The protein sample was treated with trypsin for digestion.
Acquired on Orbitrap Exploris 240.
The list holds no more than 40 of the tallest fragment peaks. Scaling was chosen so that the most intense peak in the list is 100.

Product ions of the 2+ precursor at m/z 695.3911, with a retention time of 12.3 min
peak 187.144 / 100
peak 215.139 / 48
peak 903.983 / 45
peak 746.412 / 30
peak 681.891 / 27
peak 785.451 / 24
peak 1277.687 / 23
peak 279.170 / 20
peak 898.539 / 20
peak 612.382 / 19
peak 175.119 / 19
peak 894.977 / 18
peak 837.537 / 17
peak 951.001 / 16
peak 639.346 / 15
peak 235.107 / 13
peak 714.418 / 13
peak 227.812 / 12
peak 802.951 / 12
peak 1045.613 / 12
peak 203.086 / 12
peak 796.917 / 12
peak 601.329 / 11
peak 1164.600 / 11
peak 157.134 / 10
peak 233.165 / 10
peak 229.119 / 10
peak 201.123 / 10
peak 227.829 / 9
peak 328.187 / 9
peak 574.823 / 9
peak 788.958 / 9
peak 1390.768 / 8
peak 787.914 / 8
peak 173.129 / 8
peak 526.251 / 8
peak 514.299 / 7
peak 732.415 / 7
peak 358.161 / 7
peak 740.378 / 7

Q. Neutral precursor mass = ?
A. M = (m/z − 1.00728) × 2 = 1388.768 Da.

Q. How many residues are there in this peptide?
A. The peptide is 13 residues long.

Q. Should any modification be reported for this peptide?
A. No modifications to list.

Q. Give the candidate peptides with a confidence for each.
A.
- AATTFLALSPLER (prob. 0.99)

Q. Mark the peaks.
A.
* 175.12 = y1
* 514.30 = y4
* 601.33 = y5
* 714.42 = y6
* 785.45 = y7
* 898.54 = y8
* 1045.61 = y9

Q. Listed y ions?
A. y1, y4, y5, y6, y7, y8 and y9.

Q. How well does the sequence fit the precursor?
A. Using the theoretical m/z of 695.3905, one obtains an error of +0.9 ppm.

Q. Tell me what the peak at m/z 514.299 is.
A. m/z 514.299 is due to y4, that is, the last 4 residues (PLER), charge 1+.

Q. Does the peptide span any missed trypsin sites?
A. No.